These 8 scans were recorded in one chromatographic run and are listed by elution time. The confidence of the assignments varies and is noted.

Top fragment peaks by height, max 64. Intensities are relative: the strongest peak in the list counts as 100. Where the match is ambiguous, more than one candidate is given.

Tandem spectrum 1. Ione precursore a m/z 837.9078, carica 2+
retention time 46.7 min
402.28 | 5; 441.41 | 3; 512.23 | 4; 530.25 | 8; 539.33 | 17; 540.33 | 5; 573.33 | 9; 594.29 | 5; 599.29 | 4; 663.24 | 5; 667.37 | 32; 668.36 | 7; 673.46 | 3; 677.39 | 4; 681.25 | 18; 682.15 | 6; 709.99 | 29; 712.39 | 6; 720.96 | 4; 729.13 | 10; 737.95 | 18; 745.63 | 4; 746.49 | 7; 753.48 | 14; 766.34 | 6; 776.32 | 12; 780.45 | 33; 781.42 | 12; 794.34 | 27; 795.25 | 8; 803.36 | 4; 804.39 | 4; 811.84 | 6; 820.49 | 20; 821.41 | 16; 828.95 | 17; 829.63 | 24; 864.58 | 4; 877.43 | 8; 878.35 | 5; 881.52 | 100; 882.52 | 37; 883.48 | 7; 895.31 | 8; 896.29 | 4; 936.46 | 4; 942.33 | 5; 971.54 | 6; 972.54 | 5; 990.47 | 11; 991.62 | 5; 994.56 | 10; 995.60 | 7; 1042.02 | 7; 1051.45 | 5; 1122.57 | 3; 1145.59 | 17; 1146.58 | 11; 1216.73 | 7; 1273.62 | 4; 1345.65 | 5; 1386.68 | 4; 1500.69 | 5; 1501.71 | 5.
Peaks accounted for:
* 402.28 = y3 +LNR
* 539.33 = y4 +H
* 667.37 = y5 +Q
* 780.45 = y6 +L
* 881.52 = y7 +T
* 994.56 = y8 +L
* 1145.59 = y9 +C[Trioxidation]
* 573.33 = y9^2
* 1216.73 = y10 +A
* 1345.65 = y11 +E
* 673.46 = y11^2
* 737.95 = y12^2 +E
* 530.25 = b5
* 681.25 = b6 +C[Trioxidation]
* 794.34 = b7 +L
* 895.31 = b8 +T
* 1273.62 = b11 +LQH
* 1386.68 = b12 +L
* 1500.69 = b13 +N
* 512.23 = b5-H2O
* 663.24 = b6-H2O
* 776.32 = b7-H2O
* 877.43 = b8-H2O
* 990.47 = b9-H2O
* 766.34 = a7
* 828.95 = p-H2O^2
* 540.33 = y4+i
* 668.36 = y5+i
* 682.15 = b6+i
* 781.42 = y6+i
* 795.25 = b7+i
* 878.35 = b8-H2O+i
* 882.52 = y7+i
* 896.29 = b8+i
* 991.62 = b9-H2O+i
* 995.60 = y8+i
* 1146.58 = y9+i
* 1501.71 = b13+i
Putative IDs: {"SIEEAC[Trioxidation]LTLQHLNR": 0.90}
Intensity explained: 71%
Backbone bonds with an ion: 12 of 13

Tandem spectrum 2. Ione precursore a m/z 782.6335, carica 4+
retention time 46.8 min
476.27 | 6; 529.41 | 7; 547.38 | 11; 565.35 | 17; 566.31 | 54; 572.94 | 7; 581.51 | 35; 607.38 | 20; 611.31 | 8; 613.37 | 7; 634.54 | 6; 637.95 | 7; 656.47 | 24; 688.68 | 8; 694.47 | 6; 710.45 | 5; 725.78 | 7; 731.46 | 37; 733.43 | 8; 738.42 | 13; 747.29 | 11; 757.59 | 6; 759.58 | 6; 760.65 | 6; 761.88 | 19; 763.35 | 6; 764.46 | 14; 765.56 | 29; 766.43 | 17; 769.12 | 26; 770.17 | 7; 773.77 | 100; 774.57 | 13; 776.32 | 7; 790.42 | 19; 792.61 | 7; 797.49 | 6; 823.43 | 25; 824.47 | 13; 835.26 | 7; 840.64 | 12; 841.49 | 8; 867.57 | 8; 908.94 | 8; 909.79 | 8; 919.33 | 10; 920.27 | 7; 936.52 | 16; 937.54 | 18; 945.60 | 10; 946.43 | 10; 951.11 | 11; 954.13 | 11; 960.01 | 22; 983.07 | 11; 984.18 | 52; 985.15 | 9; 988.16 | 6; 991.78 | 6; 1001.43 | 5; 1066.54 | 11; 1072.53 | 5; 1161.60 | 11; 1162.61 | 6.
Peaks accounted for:
* 607.38 = y5
* 823.43 = y7 +SE
* 936.52 = y8 +L
* 1161.60 = y10 +PQ
* 581.51 = y10^2
* 710.45 = y12^2 +EE
* 937.54 = b9
* 983.07 = b17^2
* 1066.54 = b10-H2O
* 1162.61 = y10+i
Putative IDs: {"HLANATTDLM[Oxidation]KLDHEEEPQLSEPYLSK as its M+2 isotope": 0.90}
Intensity explained: 17%
Backbone bonds with an ion: 6 of 26

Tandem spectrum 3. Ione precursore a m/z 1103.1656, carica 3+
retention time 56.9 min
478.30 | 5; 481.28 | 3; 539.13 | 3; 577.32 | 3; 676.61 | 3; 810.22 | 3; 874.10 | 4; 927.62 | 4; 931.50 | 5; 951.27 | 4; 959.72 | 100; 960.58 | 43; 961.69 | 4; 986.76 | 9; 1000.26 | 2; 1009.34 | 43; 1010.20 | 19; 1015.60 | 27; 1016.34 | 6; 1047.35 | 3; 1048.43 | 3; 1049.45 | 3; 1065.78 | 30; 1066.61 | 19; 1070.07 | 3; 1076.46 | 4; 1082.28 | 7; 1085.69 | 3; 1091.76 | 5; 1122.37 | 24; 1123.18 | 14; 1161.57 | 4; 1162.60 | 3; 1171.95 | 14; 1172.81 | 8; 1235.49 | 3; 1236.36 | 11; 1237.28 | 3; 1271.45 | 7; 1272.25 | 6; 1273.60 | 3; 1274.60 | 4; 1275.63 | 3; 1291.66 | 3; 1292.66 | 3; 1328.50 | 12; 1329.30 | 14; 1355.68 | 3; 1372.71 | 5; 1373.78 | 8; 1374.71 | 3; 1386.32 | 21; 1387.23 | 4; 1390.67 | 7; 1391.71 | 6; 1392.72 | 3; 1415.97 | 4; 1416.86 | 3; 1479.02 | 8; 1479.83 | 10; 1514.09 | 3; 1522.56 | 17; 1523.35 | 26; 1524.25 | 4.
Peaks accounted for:
* 478.30 = y4
* 577.32 = y5 +V
* 481.28 = y8^2 +ERV
* 1076.46 = y9 +D
* 874.10 = y14^2
* 959.72 = y16^2 +GN
* 1009.34 = y17^2 +V
* 1065.78 = y18^2 +L
* 1122.37 = y19^2 +L
* 1171.95 = y20^2 +V
* 1235.49 = y21^2 +Q
* 1328.50 = y23^2 +NA
* 1522.56 = y26^2 +SWD
* 1015.60 = y26^3
* 1291.66 = b11
* 1390.67 = b12 +V
* 1047.35 = b9-H2O
* 1048.43 = b9-NH3
* 1161.57 = b10-NH3
* 1273.60 = b11-H2O
* 1274.60 = b11-NH3
* 1372.71 = b12-H2O
* 1162.60 = b10-NH3+i
* 1275.63 = b11-NH3+i
* 1292.66 = b11+i
* 1391.71 = b12+i
Putative IDs: {"TYSWDNAQVLLVGNKC[Trioxidation]DM[Oxidation]EDERVVSSER": 0.85}
Intensity explained: 52%
Backbone bonds with an ion: 13 of 27

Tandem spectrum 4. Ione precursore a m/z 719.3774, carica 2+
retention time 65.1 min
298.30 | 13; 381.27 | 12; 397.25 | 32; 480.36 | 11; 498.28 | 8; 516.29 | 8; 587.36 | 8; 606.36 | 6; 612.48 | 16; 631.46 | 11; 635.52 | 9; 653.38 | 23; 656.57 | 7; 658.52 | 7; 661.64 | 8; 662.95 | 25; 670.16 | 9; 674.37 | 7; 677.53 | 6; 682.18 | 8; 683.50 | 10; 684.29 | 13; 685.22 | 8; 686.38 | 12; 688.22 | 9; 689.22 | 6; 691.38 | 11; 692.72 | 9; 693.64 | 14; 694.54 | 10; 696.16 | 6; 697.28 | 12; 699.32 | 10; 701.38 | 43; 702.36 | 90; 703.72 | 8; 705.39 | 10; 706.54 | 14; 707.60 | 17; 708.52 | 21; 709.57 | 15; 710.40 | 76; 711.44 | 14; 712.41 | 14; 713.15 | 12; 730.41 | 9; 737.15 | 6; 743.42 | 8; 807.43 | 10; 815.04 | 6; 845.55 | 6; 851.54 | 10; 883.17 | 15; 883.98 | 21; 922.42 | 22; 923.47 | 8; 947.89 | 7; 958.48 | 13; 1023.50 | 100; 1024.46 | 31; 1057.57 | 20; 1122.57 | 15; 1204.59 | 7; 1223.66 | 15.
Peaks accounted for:
* 381.27 = y3 +FSK
* 480.36 = y4 +V
* 708.52 = y6 +DI
* 807.43 = y7 +V
* 922.42 = y8 +D
* 1023.50 = y9 +T
* 1122.57 = y10 +V
* 1223.66 = y11 +T
* 612.48 = y11^2
* 516.29 = b5
* 730.41 = b7 +DV
* 845.55 = b8 +D
* 958.48 = b9 +I
* 1057.57 = b10 +V
* 1204.59 = b11 +F
* 691.38 = y6-NH3
* 397.25 = b4-H2O
* 498.28 = b5-H2O
* 712.41 = b7-H2O
* 702.36 = a7
* 710.40 = p-H2O^2
* 923.47 = y8+i
* 1024.46 = y9+i
Putative IDs: {"N[Deamidated]VTVTDVDIVFSK": 0.99}
Intensity explained: 54%
Backbone bonds with an ion: 10 of 12

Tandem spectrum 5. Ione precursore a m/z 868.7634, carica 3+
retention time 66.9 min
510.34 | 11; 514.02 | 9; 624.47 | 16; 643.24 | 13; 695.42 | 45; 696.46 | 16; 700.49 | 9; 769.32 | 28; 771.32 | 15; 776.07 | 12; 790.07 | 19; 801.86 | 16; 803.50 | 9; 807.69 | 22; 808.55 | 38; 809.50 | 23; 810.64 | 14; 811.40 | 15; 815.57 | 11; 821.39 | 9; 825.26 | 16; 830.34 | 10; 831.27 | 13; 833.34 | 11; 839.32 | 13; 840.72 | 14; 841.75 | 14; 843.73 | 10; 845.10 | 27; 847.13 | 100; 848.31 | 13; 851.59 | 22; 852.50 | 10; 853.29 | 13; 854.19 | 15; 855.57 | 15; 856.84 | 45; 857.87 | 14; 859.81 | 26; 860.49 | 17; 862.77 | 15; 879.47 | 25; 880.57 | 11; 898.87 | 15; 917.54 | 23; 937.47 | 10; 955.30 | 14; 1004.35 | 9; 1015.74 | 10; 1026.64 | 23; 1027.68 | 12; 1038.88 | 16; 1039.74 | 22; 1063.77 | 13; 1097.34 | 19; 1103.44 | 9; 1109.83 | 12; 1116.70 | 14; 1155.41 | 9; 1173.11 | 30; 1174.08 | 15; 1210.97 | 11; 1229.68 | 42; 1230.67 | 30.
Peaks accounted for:
* 510.34 = y4
* 624.47 = y5 +N
* 695.42 = y6 +A
* 808.55 = y7 +L
* 879.47 = y8 +A
* 1026.64 = y9 +F
* 514.02 = y9^2
* 700.49 = y12^2 +DEE
* 771.32 = b7
* 811.40 = b8-NH3
* 696.46 = y6+i
* 809.50 = y7+i
* 880.57 = y8+i
* 1027.68 = y9+i
Putative IDs: {"LADIDKDGM[Oxidation]LDDEEFALANHLIK as its M+2 isotope": 0.90}
Intensity explained: 23%
Backbone bonds with an ion: 8 of 22

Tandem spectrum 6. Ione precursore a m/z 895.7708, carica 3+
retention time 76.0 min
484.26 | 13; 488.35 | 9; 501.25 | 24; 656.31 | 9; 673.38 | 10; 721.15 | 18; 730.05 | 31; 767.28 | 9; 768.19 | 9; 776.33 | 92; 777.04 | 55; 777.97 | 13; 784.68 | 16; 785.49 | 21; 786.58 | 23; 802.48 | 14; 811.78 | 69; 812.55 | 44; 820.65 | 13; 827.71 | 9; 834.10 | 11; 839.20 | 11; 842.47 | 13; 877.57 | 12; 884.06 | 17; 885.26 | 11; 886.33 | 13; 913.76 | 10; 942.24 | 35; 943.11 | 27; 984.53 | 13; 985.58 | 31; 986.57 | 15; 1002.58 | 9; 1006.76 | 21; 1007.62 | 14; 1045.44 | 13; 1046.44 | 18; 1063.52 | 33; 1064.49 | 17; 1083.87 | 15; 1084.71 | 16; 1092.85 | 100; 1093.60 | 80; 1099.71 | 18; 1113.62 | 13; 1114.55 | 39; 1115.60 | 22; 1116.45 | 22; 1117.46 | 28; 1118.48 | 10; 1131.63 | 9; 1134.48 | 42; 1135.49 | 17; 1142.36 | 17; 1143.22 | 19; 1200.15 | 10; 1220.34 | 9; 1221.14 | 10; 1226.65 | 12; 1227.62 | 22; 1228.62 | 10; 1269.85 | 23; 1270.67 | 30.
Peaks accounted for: none
Putative IDs: no confident match

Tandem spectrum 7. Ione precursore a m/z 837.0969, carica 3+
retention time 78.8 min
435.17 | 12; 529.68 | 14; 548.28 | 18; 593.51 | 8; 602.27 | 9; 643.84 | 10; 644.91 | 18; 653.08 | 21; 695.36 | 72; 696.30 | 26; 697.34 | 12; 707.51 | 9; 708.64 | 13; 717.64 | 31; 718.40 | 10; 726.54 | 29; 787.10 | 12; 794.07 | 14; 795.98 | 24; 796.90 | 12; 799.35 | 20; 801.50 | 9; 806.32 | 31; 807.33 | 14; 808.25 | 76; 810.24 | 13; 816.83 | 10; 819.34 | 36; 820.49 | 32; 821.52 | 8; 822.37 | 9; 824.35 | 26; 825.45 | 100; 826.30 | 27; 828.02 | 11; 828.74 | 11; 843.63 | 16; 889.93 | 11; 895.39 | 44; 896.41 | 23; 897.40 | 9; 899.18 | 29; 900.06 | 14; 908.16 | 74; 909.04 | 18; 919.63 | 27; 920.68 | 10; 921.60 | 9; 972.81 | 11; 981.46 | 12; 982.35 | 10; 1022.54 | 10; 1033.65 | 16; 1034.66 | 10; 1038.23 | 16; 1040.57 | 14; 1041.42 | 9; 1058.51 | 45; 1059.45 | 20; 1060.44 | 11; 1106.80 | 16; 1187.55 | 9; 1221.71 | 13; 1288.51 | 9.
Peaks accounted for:
* 435.17 = y3 +HC[Trioxidation]K
* 548.28 = y4 +L
* 695.36 = y5 +F
* 824.35 = y6 +E
* 895.39 = y7 +A
* 1058.51 = y8 +Y
* 1187.55 = y9 +E
* 1288.51 = y10 +T
* 644.91 = y10^2
* 795.98 = y13^2 +NST
* 1022.54 = y17^2
* 707.51 = b6
* 919.63 = b8 +LV
* 1033.65 = b9 +N
* 1221.71 = b11 +ST
* 726.54 = b13^2 +TE
* 808.25 = b14^2 +Y
* 843.63 = b15^2 +A
* 908.16 = b16^2 +E
* 981.46 = b17^2 +F
* 1038.23 = b18^2 +L
* 1106.80 = b19^2 +H
* 806.32 = y6-H2O
* 653.08 = b12-H2O^2
* 717.64 = b13-H2O^2
* 899.18 = b16-H2O^2
* 696.30 = y5+i
* 896.41 = y7+i
* 920.68 = b8+i
* 1034.66 = b9+i
* 1059.45 = y8+i
Putative IDs: {"RPLVLQLVNSTTEYAEFLHC[Trioxidation]K": 0.85}
Intensity explained: 60%
Backbone bonds with an ion: 13 of 20

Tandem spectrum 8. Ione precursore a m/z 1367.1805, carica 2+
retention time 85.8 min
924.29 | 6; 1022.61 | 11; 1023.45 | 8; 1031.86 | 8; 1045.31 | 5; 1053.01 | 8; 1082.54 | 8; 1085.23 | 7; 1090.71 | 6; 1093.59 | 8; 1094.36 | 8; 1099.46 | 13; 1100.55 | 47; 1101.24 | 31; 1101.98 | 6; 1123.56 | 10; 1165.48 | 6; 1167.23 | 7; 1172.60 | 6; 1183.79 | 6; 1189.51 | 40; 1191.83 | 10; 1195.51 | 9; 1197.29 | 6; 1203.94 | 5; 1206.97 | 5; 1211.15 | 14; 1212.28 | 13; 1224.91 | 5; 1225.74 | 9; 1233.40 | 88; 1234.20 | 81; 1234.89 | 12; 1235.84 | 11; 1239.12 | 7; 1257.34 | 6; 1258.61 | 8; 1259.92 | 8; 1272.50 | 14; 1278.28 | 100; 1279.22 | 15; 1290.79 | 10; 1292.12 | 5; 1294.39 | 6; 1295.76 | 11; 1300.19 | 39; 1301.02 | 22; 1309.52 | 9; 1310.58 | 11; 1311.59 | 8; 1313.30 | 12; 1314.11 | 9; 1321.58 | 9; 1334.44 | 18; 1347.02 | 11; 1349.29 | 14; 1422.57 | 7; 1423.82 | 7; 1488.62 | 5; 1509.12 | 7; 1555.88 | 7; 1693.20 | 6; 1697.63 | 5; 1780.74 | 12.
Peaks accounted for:
* 1022.61 = y9
* 1093.59 = y10 +A
* 1309.52 = y12 +DT
* 1422.57 = y13 +L
* 1211.15 = y22^2
* 1082.54 = b10
* 1310.58 = b12 +DI
* 1423.82 = b13 +L
* 1023.45 = y9+i
* 1311.59 = b12+i
Putative IDs: {"VVLDGEEVQIDILDTAGQEDYAAIR as its M+1 isotope": 0.45}

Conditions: The sample comes from Mus musculus. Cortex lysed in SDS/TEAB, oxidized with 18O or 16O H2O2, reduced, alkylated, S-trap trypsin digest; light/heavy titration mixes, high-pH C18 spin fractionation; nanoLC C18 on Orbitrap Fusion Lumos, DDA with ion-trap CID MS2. Sample conditions: strain: C57BL/6; material: brain cortex. Protease: trypsin. MS instrument: Orbitrap Fusion Lumos | fragmentation: CID. Low-resolution MS/MS; allow 0.5 m/z on fragment masses.